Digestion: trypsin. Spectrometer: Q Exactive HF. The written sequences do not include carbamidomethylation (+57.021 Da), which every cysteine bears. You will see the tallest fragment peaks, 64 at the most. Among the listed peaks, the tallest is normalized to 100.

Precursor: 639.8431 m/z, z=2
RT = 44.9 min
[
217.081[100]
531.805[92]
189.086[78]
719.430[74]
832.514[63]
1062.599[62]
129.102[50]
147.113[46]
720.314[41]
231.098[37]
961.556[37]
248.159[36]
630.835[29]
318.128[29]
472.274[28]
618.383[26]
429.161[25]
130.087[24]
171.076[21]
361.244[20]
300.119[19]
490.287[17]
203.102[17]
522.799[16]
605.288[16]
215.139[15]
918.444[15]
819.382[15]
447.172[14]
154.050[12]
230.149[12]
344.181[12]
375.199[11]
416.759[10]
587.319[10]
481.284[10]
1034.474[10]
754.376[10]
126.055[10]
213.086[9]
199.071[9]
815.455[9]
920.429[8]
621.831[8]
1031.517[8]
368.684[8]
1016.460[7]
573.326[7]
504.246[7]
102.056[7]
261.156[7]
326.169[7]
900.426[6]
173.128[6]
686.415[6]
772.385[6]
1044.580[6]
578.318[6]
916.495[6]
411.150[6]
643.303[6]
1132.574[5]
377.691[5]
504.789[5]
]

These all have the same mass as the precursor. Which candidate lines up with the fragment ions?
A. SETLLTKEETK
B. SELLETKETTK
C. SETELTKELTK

Answer: C
b and y ions matched: 10 for A, 7 for B and 18 for C.

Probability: 99%
Assigned peaks:
- Imm-E, 102.056
- y1-H2O, 129.102
- y1-NH3, 130.087
- y1, 147.113
- a2, 189.086
- b2-H2O, 199.071
- internal ET-CO, 203.102
- internal ET-H2O, 213.086
- internal LT, 215.139
- b2, 217.081
- y2-H2O, 230.149
- internal ET, 231.098
- y2, 248.159
- b3-H2O, 300.119
- b3, 318.128
- internal TEL-H2O, 326.169
- internal TEL, 344.181
- y3, 361.244
- y7²⁺, 416.759
- b4-H2O, 429.161
- b4, 447.172
- y4-H2O, 472.274
- y8²⁺, 481.284
- y4, 490.287
- y9-H2O²⁺, 522.799
- y9²⁺, 531.805
- y10-H2O²⁺, 587.319
- y5, 618.383
- p-H2O²⁺, 630.835
- y6, 719.430
- y7, 832.514
- b8-H2O, 900.426
- b8, 918.444
- y8, 961.556
- b9, 1031.517
- y9, 1062.599
- b10, 1132.574